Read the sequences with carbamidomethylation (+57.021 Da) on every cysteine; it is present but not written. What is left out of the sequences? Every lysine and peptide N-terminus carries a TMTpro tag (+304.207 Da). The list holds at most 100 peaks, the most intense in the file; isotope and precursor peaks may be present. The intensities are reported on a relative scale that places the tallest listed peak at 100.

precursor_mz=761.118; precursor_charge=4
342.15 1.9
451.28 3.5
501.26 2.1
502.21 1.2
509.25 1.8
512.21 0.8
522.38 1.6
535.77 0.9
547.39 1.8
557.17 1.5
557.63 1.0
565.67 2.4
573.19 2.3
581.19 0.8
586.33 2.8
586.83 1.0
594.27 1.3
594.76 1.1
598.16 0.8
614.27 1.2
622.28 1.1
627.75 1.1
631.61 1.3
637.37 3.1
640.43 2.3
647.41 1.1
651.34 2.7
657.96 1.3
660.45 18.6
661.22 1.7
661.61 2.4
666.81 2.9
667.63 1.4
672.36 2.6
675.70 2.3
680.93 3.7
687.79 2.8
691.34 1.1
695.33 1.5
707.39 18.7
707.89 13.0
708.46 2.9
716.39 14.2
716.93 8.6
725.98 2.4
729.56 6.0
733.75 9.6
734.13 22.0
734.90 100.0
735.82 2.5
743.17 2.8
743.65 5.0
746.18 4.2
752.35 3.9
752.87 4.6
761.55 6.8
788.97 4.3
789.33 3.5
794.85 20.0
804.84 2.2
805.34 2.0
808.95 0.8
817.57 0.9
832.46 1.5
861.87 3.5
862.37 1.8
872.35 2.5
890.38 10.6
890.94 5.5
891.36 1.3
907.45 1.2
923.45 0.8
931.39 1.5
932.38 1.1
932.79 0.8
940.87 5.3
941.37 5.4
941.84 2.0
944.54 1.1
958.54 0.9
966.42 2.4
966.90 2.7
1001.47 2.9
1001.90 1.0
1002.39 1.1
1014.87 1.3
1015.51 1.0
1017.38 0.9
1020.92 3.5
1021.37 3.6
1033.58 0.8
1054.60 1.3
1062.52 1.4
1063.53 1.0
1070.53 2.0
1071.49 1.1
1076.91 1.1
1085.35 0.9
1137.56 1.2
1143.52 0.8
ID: LELPDECTGNAYTGDYEHVPTSLR [0.99]
Formula: C125[13C]7H202N32[15N]2O46S; Share of listed intensity explained: 16%; Bonds covered: 7 of 23; Precursor neutral mass: 3040.443 Da
Ion assignments:
ion	m/z
y21+++	794.85
b3	660.45
y16++	890.38
y15++	861.87
y18++	1020.92
b6	1001.47
y12++	687.79
y6	672.36
y14++	804.84

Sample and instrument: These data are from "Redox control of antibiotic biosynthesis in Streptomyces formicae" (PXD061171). Organism: Streptomyces formicae. The sample: material: whole-cell biomass; medium: SFM agar; time: 5 days growth. The proteins underwent trypsin digestion. Instrument: Orbitrap Eclipse; fragmentation: CID. Expect fragment mass errors of up to 0.5 m/z.